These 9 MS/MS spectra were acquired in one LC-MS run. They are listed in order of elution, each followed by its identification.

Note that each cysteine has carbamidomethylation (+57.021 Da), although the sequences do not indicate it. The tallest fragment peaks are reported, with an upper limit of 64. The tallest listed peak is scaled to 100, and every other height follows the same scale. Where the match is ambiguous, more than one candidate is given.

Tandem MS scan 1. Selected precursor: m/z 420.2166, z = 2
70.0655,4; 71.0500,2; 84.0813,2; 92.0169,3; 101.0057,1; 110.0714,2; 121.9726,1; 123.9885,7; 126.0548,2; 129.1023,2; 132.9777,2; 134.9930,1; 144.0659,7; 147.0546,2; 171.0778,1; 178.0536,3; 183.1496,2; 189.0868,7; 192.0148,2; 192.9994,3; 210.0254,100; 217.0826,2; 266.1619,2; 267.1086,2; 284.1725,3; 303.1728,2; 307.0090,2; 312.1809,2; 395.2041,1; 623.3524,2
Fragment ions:
m/z 284.1725: y2
m/z 623.3524: y5
m/z 312.1809: y5^2
m/z 217.0826: b2
m/z 129.1023: y1-H2O
m/z 266.1619: y2-H2O
m/z 395.2041: y3-H2O
m/z 303.1728: y5-H2O^2
m/z 189.0868: a2
m/z 70.0655: immonium P
m/z 84.0813: immonium K-NH3
m/z 110.0714: immonium H
Peptide call: DTPLEHK
Estimated confidence: 0.90
Alternatives: nothing close
Elemental formula: C36H58N10O13
Error: +0.2 ppm
Bond coverage: 2 of 6

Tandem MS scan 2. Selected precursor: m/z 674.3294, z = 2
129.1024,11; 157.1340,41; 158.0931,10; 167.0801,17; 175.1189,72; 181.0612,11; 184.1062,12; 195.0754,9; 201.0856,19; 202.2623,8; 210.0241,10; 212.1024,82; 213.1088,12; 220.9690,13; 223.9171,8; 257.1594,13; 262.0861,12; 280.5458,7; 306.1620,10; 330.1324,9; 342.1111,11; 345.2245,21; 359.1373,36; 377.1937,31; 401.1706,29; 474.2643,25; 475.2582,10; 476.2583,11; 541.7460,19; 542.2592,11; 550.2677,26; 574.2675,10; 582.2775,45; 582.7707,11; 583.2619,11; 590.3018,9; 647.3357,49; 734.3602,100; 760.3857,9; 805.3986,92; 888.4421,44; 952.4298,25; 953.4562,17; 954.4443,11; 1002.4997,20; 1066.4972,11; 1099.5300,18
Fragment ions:
m/z 175.1189: y1
m/z 306.1620: y2
m/z 377.1937: y3
m/z 476.2583: y4
m/z 590.3018: y5
m/z 647.3357: y6
m/z 734.3602: y7
m/z 805.3986: y8
m/z 952.4298: y9
m/z 1066.4972: y10
m/z 582.2775: y11^2
m/z 158.0931: y1-NH3
m/z 1099.5300: y11-CH4SO
m/z 550.2677: y11-CH4SO^2
m/z 953.4562: b10-H2O
m/z 954.4443: b10-NH3
m/z 157.1340: a2
m/z 184.1062: int(PN-CO)
m/z 212.1024: int(PN)
m/z 262.0861: int(NM(+15.99))
m/z 359.1373: int(PNM(+15.99))
Peptide call: ALPNM(+15.99)ASGNVAMR
Estimated confidence: 0.99
Alternatives: nothing close
Elemental formula: C54H94N18O18S2
Error: +0.6 ppm
Bond coverage: 11 of 12

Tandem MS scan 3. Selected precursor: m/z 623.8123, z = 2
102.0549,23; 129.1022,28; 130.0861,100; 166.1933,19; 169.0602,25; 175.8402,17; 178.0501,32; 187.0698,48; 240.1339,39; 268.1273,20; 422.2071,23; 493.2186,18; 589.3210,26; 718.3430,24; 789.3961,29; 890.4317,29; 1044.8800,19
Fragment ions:
m/z 589.3210: y5
m/z 789.3961: y7
m/z 890.4317: y8
m/z 187.0698: b2
m/z 129.1022: y1-H2O
m/z 130.0861: y1-NH3
m/z 169.0602: b2-H2O
m/z 268.1273: b3-H2O
m/z 102.0549: a1
Peptide call: EGVATAEAEEIK
Estimated confidence: 0.90
Alternatives: nothing close
Elemental formula: C52H87N13O22
Error: +1.0 ppm
Bond coverage: 4 of 11

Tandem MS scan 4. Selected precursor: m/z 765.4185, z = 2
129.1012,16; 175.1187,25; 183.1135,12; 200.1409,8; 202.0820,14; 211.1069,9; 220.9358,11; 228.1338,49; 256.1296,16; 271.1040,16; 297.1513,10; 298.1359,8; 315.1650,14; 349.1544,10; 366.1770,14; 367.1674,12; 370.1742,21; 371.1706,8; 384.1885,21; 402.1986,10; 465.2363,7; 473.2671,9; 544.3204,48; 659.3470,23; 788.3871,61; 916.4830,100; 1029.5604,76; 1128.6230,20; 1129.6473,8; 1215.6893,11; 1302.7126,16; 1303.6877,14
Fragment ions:
m/z 175.1187: y1
m/z 544.3204: y5
m/z 659.3470: y6
m/z 788.3871: y7
m/z 916.4830: y8
m/z 1029.5604: y9
m/z 1128.6230: y10
m/z 1302.7126: y12
m/z 228.1338: b2
m/z 315.1650: b3
m/z 402.1986: b4
m/z 211.1069: b2-NH3
m/z 297.1513: b3-H2O
m/z 298.1359: b3-NH3
m/z 384.1885: b4-H2O
m/z 200.1409: a2
m/z 202.0820: int(NS)
Peptide call: LNSSVIKEDNAAIR
Estimated confidence: 0.99
Alternatives: nothing close
Elemental formula: C64H112N20O23
Error: +1.0 ppm
Bond coverage: 9 of 13

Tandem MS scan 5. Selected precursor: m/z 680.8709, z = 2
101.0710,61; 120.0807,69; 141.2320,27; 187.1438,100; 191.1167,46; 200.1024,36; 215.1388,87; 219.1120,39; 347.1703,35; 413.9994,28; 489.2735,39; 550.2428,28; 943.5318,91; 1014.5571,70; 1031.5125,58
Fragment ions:
m/z 489.2735: y4
m/z 943.5318: y9
m/z 1014.5571: y10
m/z 219.1120: b2
m/z 347.1703: b3
m/z 191.1167: a2
m/z 200.1024: int(AQ)
m/z 101.0710: immonium Q
m/z 120.0807: immonium F
Peptide call: FAQAGANIVLNSR
Estimated confidence: 0.90
Alternatives: nothing close
Elemental formula: C59H97N19O18
Error: +1.0 ppm
Bond coverage: 4 of 12

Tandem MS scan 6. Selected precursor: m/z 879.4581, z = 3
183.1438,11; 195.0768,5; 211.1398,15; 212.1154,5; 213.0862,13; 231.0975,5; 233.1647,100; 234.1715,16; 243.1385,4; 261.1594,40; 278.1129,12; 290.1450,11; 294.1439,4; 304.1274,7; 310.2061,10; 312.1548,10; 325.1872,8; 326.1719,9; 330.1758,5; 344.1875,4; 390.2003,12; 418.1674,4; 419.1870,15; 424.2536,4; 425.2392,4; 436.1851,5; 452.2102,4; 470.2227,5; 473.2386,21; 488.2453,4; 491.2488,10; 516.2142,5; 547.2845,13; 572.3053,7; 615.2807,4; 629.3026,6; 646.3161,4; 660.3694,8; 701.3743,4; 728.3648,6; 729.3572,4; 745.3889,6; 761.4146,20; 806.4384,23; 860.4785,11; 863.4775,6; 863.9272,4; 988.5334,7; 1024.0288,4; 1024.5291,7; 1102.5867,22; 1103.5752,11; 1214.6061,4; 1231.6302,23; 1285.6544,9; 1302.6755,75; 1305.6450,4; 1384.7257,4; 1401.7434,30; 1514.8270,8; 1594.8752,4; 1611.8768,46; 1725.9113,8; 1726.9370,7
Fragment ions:
m/z 290.1450: y2
m/z 419.1870: y3
m/z 547.2845: y4
m/z 660.3694: y5
m/z 761.4146: y6
m/z 860.4785: y7
m/z 988.5334: y8
m/z 1102.5867: y9
m/z 1231.6302: y10
m/z 1302.6755: y11
m/z 1401.7434: y12
m/z 701.3743: y12^2
m/z 1514.8270: y13
m/z 1611.8768: y14
m/z 806.4384: y14^2
m/z 1725.9113: y15
m/z 1024.0288: y18^2
m/z 261.1594: b2
m/z 390.2003: b3
m/z 491.2488: b4
m/z 1214.6061: y10-NH3
m/z 1285.6544: y11-NH3
m/z 1384.7257: y12-NH3
m/z 1594.8752: y14-NH3
m/z 473.2386: b4-H2O
m/z 572.3053: b5-H2O
m/z 233.1647: a2
m/z 213.0862: int(ET-H2O)
m/z 231.0975: int(ET)
m/z 278.1129: int(YN)
m/z 325.1872: int(NPL)
m/z 424.2536: int(NPLV)
m/z 436.1851: int(GTYN)
m/z 1024.5291: y18^2 M+1
Peptide call: FIETVGTYNPLVAENQVTLKEDR
Estimated confidence: 0.99
Alternatives: nothing close
Elemental formula: C117H186N30O39
Error: +1.2 ppm
Bond coverage: 18 of 22

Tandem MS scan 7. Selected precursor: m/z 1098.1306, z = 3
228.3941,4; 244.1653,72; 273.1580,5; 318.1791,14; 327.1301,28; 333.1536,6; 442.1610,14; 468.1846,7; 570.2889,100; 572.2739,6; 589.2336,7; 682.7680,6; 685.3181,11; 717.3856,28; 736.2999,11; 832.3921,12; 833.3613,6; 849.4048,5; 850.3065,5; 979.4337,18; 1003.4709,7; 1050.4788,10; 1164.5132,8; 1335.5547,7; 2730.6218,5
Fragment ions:
m/z 244.1653: y2
m/z 570.2889: y5
m/z 685.3181: y6
m/z 832.3921: y7
m/z 979.4337: y8
m/z 1050.4788: y9
m/z 1164.5132: y10
m/z 318.1791: b3
m/z 572.2739: b7-H2O
m/z 682.7680: b13-H2O^2
m/z 327.1301: int(DPN)
m/z 333.1536: int(NAF)
Peptide call: FGIAGSGM(+15.99)HCNM(+15.99)SLFDAEGNNAFFDPNDPK
Estimated confidence: 0.90
Alternatives: nothing close
Elemental formula: C141H202N38O48S3
Error: +0.1 ppm
Bond coverage: 8 of 29

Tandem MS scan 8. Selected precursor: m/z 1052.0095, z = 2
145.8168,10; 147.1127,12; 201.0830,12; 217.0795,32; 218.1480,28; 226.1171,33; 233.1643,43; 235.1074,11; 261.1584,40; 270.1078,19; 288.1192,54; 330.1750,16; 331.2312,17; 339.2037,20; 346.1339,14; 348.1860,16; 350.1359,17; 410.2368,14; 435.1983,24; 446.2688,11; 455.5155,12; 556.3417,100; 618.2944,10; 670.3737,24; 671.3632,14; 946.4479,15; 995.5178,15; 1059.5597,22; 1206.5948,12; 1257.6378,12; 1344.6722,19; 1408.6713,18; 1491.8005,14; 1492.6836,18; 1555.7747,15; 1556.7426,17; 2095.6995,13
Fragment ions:
m/z 147.1127: y1
m/z 218.1480: y2
m/z 331.2312: y3
m/z 556.3417: y5
m/z 670.3737: y6
m/z 946.4479: y8
m/z 1059.5597: y9
m/z 1206.5948: y10
m/z 1408.6713: y12
m/z 1555.7747: y13
m/z 261.1584: b2
m/z 348.1860: b3
m/z 1257.6378: y11-CH4SO
m/z 1344.6722: y12-CH4SO
m/z 330.1750: b3-H2O
m/z 233.1643: a2
m/z 217.0795: int(SE)
m/z 226.1171: int(PQ)
m/z 235.1074: int(FS)
m/z 270.1078: int(SEA-H2O)
m/z 288.1192: int(SEA)
m/z 410.2368: int(PQIA)
Peptide call: LFSEAFSDFLM(+15.99)ENPQIAK
Estimated confidence: 0.99
Alternatives: nothing close
Elemental formula: C96H143N21O30S
Error: +0.7 ppm
Bond coverage: 12 of 17

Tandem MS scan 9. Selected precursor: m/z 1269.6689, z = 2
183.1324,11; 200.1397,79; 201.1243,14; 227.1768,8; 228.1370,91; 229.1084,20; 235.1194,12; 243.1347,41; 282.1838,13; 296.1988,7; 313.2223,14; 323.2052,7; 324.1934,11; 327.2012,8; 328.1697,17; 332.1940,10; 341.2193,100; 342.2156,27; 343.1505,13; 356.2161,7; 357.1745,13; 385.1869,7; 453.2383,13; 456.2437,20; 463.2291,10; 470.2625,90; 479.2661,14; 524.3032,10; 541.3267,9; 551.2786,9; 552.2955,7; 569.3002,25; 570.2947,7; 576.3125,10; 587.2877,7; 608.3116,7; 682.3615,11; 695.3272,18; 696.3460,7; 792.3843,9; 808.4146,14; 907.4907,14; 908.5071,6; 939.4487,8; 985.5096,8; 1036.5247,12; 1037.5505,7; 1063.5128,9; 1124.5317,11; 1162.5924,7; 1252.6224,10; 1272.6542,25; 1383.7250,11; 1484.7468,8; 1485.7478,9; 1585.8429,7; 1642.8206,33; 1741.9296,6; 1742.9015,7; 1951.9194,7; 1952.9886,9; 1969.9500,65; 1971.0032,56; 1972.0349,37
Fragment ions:
m/z 332.1940: y4
m/z 479.2661: y5
m/z 608.3116: y6
m/z 695.3272: y7
m/z 808.4146: y8
m/z 907.4907: y9
m/z 1036.5247: y10
m/z 1383.7250: y13
m/z 1484.7468: y14
m/z 1585.8429: y15
m/z 1642.8206: y16
m/z 1741.9296: y17
m/z 985.5096: y19^2
m/z 228.1370: b2
m/z 341.2193: b3
m/z 470.2625: b4
m/z 201.1243: y2-NH3
m/z 1252.6224: y12-H2O
m/z 1952.9886: y19-NH3
m/z 323.2052: b3-H2O
m/z 324.1934: b3-NH3
m/z 453.2383: b4-NH3
m/z 552.2955: b5-NH3
m/z 1037.5505: b10-NH3
m/z 1485.7478: b14-NH3
m/z 200.1397: a2
m/z 313.2223: a3
m/z 227.1768: int(LI)
m/z 235.1194: int(PH)
m/z 243.1347: int(IE)
m/z 328.1697: int(VPM)
m/z 356.2161: int(LIE)
m/z 463.2291: int(PHEV)
m/z 576.3125: int(PHEVL)
m/z 587.2877: int(PMVGTT)
Peptide call: NLIEVPMVGTTIPHEVLSEFGGAK
Estimated confidence: 0.99
Alternatives: nothing close
Elemental formula: C114H184N28O35S
Error: +1.3 ppm
Bond coverage: 16 of 23

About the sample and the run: The biological material was derived from Streptococcus pneumoniae TIGR4. The study checks for ribosomal protein bL27 and its N-terminal processing in purified 70S ribosomes of Streptococcus pneumoniae. Ribosomes from wild-type TIGR4 are compared with those from a TIGR4 mutant lacking the Prp protease, one run each. Sample details: strain: TIGR4; material: purified 70S ribosome; extract: in-gel trypsin digest, three gel slices. The digestion used trypsin. Data were collected on Q Exactive HF.